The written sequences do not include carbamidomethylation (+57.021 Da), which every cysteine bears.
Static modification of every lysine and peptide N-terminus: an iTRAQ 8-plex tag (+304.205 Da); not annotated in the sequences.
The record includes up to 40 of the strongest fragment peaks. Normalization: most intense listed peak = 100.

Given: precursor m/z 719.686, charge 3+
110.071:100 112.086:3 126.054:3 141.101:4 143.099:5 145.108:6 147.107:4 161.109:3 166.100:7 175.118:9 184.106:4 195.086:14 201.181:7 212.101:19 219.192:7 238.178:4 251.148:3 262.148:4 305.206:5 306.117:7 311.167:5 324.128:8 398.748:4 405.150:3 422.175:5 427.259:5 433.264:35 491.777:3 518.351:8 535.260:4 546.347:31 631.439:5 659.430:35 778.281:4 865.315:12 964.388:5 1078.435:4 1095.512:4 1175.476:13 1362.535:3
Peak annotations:
m/z 175.118: y1
m/z 262.148: y2
m/z 422.175: y3
m/z 535.260: y4
m/z 778.281: y5
m/z 865.315: y6
m/z 964.388: y7
m/z 1078.435: y8
m/z 1175.476: y9
m/z 433.264: b1
m/z 546.347: b2
m/z 659.430: b3
m/z 398.748: b4(2+)
m/z 427.259: b5(2+)
m/z 491.777: b6(2+)
m/z 405.150: y3-NH3
m/z 518.351: a2
m/z 631.439: a3
m/z 184.106: int(PN-CO)
m/z 195.086: int(HG)
m/z 212.101: int(PN)
m/z 251.148: int(LH)
m/z 306.117: int(HGE-H2O)
m/z 311.167: int(PNV)
m/z 324.128: int(HGE)
m/z 110.071: imm H
m/z 112.086: imm R-NH3
m/z 305.206: intact tag
What it could be:
1) QLLHGEPNVSY(+79.97)ICSR: very high
Chemical formula: C83[13C]7H146N26[15N]O30PS | Matched intensity: 86% | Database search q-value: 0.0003 | Measured neutral mass: 2156.036 Da

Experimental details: The sample comes from Drosophila melanogaster. The study asks how Wolbachia (wMel) infection changes the phosphoproteome of the male reproductive system of Drosophila melanogaster, in relation to spermatogenesis. Male reproductive systems from Wolbachia-infected flies and uninfected (Wolbachia-free) flies were compared in three biological replicates each using iTRAQ labelling and phosphopeptide enrichment. Conditions of this sample: material: male reproductive system (testis, accessory gland, ejaculatory duct, ejaculatory bulb); extract: TiO2 phosphopeptide enrichment; mixed conditions: Wolbachia wMel-infected and uninfected males, 3 replicates each. Proteins were proteolysed with trypsin. Instrument: Q Exactive HF (fragmentation by HCD).